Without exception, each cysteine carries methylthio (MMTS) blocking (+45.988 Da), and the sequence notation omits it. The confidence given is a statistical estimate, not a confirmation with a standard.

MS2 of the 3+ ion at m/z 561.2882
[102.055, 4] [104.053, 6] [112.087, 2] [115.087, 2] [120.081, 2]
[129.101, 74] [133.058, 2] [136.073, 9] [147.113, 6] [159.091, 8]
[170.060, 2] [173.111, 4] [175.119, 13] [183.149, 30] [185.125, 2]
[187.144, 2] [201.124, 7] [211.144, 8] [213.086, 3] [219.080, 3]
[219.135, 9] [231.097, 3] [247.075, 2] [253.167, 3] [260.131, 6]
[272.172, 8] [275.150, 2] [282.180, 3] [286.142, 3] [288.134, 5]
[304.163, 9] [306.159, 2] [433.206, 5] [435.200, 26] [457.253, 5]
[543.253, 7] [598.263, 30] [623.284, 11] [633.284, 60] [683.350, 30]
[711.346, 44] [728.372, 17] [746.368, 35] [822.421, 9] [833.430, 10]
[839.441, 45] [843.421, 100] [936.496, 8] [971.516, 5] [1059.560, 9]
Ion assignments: 175.119 -> y1, 304.163 -> y2, 433.206 -> y3, 633.284 -> y5, 746.368 -> y6, 843.421 -> y7, 971.516 -> y8, 435.200 -> b3, 598.263 -> b4, 711.346 -> b5, 839.441 -> b6, 936.496 -> b7, 822.421 -> b6-NH3, 683.350 -> a5, 183.149 -> int(PI-CO), 211.144 -> int(PI), 282.180 -> int(PIA), 102.055 -> immonium E, 112.087 -> immonium R-NH3, 136.073 -> immonium Y
Plausible peptides: {"RYDYLKPIAEEER": 0.99}
Mods: none
Calculated mass: 1680.8471 Da
Mass error: -2.6 ppm
Share of listed intensity explained: 68%
Bond coverage: 9 of 12
Measured neutral mass: 1680.843 Da

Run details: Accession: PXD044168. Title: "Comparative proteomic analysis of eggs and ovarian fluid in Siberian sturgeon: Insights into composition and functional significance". The origin of the sample is Acipenser baerii. Digest: trypsin. Mass spectrometer: Orbitrap Exploris 480.